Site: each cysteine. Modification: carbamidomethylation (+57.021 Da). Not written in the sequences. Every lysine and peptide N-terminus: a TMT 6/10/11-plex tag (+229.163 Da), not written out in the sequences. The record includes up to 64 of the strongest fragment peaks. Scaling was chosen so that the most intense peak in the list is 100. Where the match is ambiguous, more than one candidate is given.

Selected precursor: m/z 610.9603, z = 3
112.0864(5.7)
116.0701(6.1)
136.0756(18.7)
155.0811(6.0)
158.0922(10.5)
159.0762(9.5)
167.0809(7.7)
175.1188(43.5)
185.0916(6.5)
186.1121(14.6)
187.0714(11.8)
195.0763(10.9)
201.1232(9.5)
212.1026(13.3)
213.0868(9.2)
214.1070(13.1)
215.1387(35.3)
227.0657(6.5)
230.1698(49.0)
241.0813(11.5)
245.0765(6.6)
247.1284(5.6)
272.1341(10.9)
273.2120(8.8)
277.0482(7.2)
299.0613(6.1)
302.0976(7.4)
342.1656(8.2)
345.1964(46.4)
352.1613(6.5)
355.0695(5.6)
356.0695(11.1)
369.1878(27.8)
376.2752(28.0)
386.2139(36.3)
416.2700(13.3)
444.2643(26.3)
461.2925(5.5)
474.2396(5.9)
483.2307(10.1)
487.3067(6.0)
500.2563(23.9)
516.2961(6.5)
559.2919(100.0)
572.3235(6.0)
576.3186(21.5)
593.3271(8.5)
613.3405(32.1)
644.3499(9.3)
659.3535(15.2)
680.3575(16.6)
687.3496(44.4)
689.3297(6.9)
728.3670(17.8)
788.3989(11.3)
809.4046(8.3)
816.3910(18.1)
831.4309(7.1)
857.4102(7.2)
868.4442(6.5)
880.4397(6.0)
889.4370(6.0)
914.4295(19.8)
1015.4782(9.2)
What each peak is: y1 = 175.1188, y3 = 386.2139, y4 = 500.2563, y5 = 613.3405, y6 = 728.3670, y7 = 857.4102, y8 = 914.4295, y9 = 1015.4782, b1 = 345.1964, b2 = 444.2643, b3 = 559.2919, b4 = 687.3496, b5 = 816.3910, y1-NH3 = 158.0922, y2-NH3 = 272.1341, y3-NH3 = 369.1878, y4-NH3 = 483.2307, a2 = 416.2700, a4 = 659.3535, a5 = 788.3989, internal-TG = 159.0762, internal-GE = 187.0714, internal-NP = 212.1026, internal-ED-H2O = 227.0657, internal-ED = 245.0765, internal-GED = 302.0976, imm(R-NH3) = 112.0864, cleaved tag = 230.1698
ID: DVDQETGEDLNPNR
Confidence: very strong
Elemental formula: C71[13C]4H120N21[15N]O31
Mass error: -0.2 ppm
Cleavages seen: 12 of 13
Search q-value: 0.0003
Source protein: ATP-dependent RNA helicase DHX8 (DHX8, Q14562)
Taxon: Homo sapiens
Observed mass: 1829.859 Da
Order taken from the database: P12-N13

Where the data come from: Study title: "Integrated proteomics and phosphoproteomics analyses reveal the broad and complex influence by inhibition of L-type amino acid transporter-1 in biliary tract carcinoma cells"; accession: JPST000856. Sample from Homo sapiens. Experimental condition: strain: KKU-213; material: biliary tract cancer cells; extract: whole proteome. Digested with trypsin. The spectra were recorded on Q Exactive.